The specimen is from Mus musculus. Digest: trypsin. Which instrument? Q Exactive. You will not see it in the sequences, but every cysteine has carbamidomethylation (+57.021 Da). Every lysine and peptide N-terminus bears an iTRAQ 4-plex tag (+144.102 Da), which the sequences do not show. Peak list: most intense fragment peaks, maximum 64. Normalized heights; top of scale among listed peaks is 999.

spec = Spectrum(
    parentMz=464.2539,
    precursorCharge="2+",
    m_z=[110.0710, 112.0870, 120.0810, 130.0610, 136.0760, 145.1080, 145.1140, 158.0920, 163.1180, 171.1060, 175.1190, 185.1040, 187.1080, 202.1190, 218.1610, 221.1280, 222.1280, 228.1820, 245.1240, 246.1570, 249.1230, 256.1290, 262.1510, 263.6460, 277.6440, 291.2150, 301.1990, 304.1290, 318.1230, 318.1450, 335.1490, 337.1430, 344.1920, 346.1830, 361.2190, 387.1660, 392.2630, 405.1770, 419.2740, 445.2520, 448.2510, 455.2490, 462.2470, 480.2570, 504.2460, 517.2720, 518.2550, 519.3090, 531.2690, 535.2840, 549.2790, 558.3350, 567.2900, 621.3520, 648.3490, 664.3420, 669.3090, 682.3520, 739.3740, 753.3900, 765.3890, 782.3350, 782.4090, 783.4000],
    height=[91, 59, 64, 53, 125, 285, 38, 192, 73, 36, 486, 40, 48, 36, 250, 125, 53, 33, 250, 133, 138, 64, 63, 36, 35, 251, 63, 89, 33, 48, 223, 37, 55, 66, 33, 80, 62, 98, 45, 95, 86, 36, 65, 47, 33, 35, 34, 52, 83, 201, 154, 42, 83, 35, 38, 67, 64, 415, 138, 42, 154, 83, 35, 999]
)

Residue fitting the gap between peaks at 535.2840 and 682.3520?
Gap 147.0680: phenylalanine (F), residue mass 147.0684.

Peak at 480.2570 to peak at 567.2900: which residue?
gap=87.0330; residue=serine (S); residue mass=87.0320

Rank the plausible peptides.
{"TFSSVSR": 0.99}

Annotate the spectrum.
{"immonium R-NH3": 112.09, "immonium F": 120.08, "whole tag": 145.11, "y1-NH3": 158.09, "y1": 175.12, "a1": 218.16, "y2-NH3": 245.12, "b1": 246.16, "y2": 262.15, "y3-NH3": 344.19, "y3": 361.22, "y4": 448.25, "prec-H2O^2": 455.25, "b3-H2O": 462.25, "b3": 480.26, "y5-H2O": 517.27, "y5-NH3": 518.26, "y5": 535.28, "b4-H2O": 549.28, "b4": 567.29, "b5-H2O": 648.35, "y6-H2O": 664.34, "y6": 682.35, "b6": 753.39}

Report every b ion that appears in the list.
b1, b3, b4 and b6.